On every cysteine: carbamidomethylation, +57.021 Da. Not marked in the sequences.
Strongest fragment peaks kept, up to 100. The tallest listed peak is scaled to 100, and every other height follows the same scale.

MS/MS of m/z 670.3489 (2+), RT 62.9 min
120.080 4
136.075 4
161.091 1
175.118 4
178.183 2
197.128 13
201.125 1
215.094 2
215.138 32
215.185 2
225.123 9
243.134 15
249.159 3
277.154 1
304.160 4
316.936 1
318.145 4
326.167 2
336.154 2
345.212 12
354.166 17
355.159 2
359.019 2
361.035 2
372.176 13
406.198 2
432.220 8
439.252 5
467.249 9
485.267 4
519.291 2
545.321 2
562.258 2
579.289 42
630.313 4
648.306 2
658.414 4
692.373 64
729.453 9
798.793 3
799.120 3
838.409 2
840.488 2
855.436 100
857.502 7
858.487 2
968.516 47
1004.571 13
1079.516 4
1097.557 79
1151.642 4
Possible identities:
#1 EIELYLFQER (near certain)
PTMs: none
Calculated monoisotopic mass: 1338.6820 Da
Matched intensity: 81%
Bond coverage: 8 of 9
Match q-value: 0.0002
Protein match: Protein ref(2)P (ref(2)P, P14199)
Taxon: Drosophila melanogaster
Peak annotations:
855.44 → y6
1097.56 → y8
692.37 → y5
968.52 → y7
579.29 → y4
215.14 → a2
354.17 → b3-H2O
243.13 → b2
372.18 → b3
225.12 → b2-H2O
467.25 → b4-H2O
432.22 → y3
120.08 → imm. F
630.31 → b5-H2O
485.27 → b4
136.08 → imm. Y
304.16 → y2
175.12 → y1
249.16 → internal LY-CO
838.41 → y6-NH3
562.26 → y4-NH3
406.20 → internal ELY
277.15 → internal LY
Probable second peptide in the scan: TSFFQALSIPTK (2+), giving b3 336.15, y3 345.21, y6 658.41, y7 729.45, y9 1004.57, y10 1151.64

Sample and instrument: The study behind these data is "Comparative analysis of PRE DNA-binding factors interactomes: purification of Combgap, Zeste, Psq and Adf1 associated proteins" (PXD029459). Source species: Drosophila melanogaster. The sample: strain: S2 cells; material: nuclear extract; extract: immunoprecipitation eluate. The proteins underwent trypsin digestion. Instrument of acquisition: Orbitrap Fusion Lumos.